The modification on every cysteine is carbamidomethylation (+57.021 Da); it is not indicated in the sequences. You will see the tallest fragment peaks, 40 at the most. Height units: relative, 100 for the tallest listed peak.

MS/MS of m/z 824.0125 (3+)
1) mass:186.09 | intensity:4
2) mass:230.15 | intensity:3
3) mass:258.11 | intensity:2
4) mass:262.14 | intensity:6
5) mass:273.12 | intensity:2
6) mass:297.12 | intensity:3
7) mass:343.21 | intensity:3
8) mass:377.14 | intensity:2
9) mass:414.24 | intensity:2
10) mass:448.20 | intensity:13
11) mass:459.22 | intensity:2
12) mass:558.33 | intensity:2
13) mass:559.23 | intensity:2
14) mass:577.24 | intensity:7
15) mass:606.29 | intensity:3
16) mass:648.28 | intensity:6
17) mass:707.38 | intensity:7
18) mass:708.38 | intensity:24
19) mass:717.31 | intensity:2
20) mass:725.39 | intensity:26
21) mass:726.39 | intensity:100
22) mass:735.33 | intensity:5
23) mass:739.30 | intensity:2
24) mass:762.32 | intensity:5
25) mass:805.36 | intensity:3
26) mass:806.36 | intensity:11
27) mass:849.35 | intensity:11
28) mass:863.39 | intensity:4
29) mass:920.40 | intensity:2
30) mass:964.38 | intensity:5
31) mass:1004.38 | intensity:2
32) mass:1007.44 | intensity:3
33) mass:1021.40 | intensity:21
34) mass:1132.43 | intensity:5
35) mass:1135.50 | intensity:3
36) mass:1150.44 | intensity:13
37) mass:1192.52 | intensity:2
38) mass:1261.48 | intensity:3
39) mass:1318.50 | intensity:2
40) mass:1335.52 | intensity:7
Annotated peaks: 1021.40: y10; 1150.44: y11; 448.20: y4; 849.35: y8; 577.24: y5; 1335.52: y13; 648.28: y6; 262.14: y2; 964.38: y9; 735.33: b6; 762.32: y7; 1132.43: y11-H2O; 863.39: b7; 186.09: internal-QG; 230.15: b2; 606.29: b5; 1135.50: b10; 1007.44: b9; 1261.48: y12-NH3; 1318.50: y13-NH3; 459.22: b4; 377.14: internal-NDF; 559.23: y5-H2O; 273.12: internal-QGS; 920.40: b8; 258.11: internal-EQ; 1192.52: b11; 1004.38: y10-NH3; 717.31: b6-H2O
Potential peptides:
- TKNDFEQGSQGQEGDSNAEGEDK | high
Modifications: none
Chemical formula: C97H148N30O46
Calculated monoisotopic mass: 2469.0164 Da
Share of listed intensity explained: 44%
From protein: SPARC-like protein 1 (Sparcl1, P24054)
Organism: Rattus norvegicus
Precursor neutral mass: 2469.016 Da
Order not fixed by the main ion series: T1-K2, N3-D4, G20-E21, D22-K23

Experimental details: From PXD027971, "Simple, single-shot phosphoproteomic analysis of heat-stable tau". Species in the dataset: Macaca mulatta and Rattus norvegicus. Digestion protease: trypsin. Instrument = Q Exactive.